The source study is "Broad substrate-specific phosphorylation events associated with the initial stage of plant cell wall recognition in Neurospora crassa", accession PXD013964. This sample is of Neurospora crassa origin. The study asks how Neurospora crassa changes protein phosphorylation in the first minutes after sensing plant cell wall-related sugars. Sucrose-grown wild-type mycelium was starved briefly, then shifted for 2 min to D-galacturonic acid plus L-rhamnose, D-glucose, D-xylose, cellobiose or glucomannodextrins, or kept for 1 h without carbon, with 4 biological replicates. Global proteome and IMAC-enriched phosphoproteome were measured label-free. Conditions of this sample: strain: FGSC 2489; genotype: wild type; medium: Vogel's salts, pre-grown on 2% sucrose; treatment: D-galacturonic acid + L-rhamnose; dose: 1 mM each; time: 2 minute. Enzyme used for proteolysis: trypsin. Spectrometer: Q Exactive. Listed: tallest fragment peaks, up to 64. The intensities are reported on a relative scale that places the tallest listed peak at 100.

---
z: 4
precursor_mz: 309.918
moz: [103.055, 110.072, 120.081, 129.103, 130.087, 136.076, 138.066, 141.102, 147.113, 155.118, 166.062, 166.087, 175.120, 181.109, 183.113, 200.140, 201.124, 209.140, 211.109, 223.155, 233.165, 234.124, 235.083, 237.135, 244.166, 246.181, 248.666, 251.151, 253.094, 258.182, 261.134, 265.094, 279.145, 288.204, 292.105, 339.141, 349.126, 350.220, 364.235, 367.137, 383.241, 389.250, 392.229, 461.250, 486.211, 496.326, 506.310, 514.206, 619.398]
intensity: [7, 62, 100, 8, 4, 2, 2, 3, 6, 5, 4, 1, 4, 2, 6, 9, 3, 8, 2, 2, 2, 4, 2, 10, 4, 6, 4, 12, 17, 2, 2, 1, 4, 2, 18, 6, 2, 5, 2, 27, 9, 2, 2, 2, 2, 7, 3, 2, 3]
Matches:
1. HDGGFNIIHVK: almost certain
PTMs: none | Chemical formula: C56H85N17O15 | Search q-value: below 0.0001 | Protein: 40S ribosomal protein S4 (NCU02181, Q7SE03) | Residues: 201-211 | Species: Neurospora crassa
Fragment matches:
110.072  immonium H
120.081  immonium F
129.103  y1-H2O
130.087  y1-NH3
147.113  y1
209.140  int HV-CO
223.155  int IH-CO
235.083  b2-H2O
237.135  int HV
246.181  y2
248.666  y4++
251.151  int IH
253.094  b2
292.105  b3-H2O
339.141  a4
349.126  b4-H2O
350.220  int IHV
364.235  int IIH
367.137  b4
383.241  y3
486.211  a5
496.326  y4
514.206  b5